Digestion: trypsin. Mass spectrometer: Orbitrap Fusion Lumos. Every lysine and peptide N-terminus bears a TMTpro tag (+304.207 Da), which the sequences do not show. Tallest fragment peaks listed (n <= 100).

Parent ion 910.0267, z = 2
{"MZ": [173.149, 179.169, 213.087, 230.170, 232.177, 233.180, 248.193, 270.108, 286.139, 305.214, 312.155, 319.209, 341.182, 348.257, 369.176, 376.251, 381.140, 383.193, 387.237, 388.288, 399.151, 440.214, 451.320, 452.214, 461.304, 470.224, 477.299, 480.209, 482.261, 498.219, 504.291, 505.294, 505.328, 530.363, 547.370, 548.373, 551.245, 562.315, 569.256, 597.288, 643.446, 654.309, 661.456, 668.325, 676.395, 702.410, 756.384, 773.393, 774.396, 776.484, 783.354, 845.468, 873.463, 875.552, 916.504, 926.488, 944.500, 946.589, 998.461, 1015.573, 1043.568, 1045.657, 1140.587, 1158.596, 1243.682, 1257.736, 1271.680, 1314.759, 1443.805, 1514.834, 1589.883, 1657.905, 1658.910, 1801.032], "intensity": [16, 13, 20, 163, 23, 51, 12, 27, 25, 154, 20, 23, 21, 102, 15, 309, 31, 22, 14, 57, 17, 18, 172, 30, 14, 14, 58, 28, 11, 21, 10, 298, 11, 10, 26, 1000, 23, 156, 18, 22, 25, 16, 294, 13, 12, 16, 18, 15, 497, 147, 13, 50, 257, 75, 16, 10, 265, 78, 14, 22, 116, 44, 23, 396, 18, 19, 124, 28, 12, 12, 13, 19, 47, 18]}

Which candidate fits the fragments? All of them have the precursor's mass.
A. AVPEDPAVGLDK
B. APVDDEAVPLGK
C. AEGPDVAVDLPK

AEGPDVAVDLPK, listed as C. Per candidate, the matched b and y ions number 3 for A, 3 for B and 19 for C.

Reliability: almost certain, 99%
Peak identities:
ion	m/z
internal PD	213.09
internal GPD	270.11
internal DVA	286.14
cleaved tag	305.21
internal PDV	312.16
a1	348.26
internal GPDV	369.18
b1	376.25
internal PDVA	383.19
internal EGPD	399.15
y1	451.32
a2	477.30
internal PDVAV	482.26
b2	505.29
y2-H2O	530.36
y2	548.37
b3	562.32
internal PDVAVD	597.29
y3-H2O	643.45
y3	661.46
b5-H2O	756.38
b5	774.40
y4	776.48
a6	845.47
b6	873.46
y5	875.55
a7	916.50
b7-H2O	926.49
b7	944.50
y6	946.59
a8	1015.57
b8	1043.57
y7	1045.66
b9-H2O	1140.59
b9	1158.60
a10	1243.68
y9	1257.74
b10	1271.68
y10	1314.76
y11	1443.81